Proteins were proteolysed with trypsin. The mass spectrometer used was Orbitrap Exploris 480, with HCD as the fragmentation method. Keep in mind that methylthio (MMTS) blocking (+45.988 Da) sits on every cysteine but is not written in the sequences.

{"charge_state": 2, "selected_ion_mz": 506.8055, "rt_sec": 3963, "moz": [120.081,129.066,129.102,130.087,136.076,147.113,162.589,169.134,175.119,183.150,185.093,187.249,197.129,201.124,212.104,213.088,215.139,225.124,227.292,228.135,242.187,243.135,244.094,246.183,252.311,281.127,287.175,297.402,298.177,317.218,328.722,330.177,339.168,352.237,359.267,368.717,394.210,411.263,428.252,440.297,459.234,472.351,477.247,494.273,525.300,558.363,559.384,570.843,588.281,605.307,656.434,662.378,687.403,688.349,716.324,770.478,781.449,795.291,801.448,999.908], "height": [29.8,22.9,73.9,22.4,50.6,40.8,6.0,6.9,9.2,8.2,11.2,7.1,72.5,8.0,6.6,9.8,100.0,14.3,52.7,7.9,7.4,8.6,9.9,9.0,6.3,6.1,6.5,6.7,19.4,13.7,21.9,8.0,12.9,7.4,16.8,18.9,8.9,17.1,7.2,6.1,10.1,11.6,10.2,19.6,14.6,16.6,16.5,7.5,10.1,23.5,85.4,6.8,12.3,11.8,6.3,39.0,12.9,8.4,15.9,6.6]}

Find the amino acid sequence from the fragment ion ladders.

Precursor m/z 506.8055, charge 2+, neutral mass 1011.596 Da.

With water plus a proton (19.018) as the starting point, the y ladder from the C-terminus reads:
y1 147.113: +128.095 = K
y2 246.183: +99.070 = V
y3 359.267: +113.084 = L/I
y4 472.351: +113.084 = L/I
y5 559.384: +87.033 = S
y6 656.434: +97.050 = P
y7 770.478: +114.044 = N
The whole peptide (MH+) lies 242.13 above the last y ion, matching possibly E + L/I, or K + N

Reading, N- to C-terminus: [242.13]NPSLLVK (unresolved stretches are given as masses). Any L could be I.

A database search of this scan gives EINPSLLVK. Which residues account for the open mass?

242.13 = EI (calculated 242.127)
Calculated mass 1011.596 Da; observed 1011.596 Da.

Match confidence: very high
What each peak is:
ion	m/z
a2	215.14
y6	656.43
y1-H2O	129.10
y1	147.11
y7	770.48
y1-NH3	130.09
y6^2+	328.72
PSL internal	298.18
PSLL internal	411.26
y3	359.27
y5	559.38
b2-H2O	225.12
b3-H2O	339.17
y4	472.35
y2	246.18
b2	243.14